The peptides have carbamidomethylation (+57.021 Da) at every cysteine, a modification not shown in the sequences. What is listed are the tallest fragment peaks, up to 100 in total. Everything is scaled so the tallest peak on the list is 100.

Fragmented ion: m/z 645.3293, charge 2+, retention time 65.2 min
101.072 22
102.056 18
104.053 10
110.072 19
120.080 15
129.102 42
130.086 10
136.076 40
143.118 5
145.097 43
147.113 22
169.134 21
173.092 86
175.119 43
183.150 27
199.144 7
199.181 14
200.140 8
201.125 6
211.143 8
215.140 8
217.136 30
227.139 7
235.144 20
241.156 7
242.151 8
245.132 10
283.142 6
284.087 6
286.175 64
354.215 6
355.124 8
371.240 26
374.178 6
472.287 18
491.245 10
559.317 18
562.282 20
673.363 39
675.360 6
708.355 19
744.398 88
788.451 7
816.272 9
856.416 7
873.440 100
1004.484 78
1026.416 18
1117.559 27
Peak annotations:
  102.056 imm(E)
  104.053 imm(M)
  145.097 a2+
  173.092 b2+
  175.119 y1+
  217.136 LM-CO internal
  245.132 LM internal
  286.175 b3+
  354.215 y3-NH3+
  371.240 y3+
  472.287 y4+
  559.317 y5+
  673.363 y6+
  744.398 y7+
  856.416 y8-NH3+
  873.440 y8+
  1004.484 y9+
  1117.559 y10+
Putative peptide: TALMEANSTPVR
Conf.: very strong
Chemical formula: C53H92N16O19S
Precursor error: -0.4 ppm
Bond coverage: 9 of 11
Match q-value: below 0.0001
Protein match: Isoform 2 of Pleckstrin homology domain-containing family B member 1 (Plekhb1, Q9QYE9-2)
Protein's organism: Mus musculus
Order taken from the database: T1-A2, P10-V11

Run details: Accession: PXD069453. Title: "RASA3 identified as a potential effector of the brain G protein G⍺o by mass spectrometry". Sample species: Mus musculus. Sample conditions: material: whole brain lysate immunoprecipitate; treatment: anti-Gαo IP, GTPγS; dose: 100 µM nucleotide; extract: gel plug in-gel tryptic digest. Proteins were cut into peptides with trypsin. Analysis was carried out on Q Exactive Plus.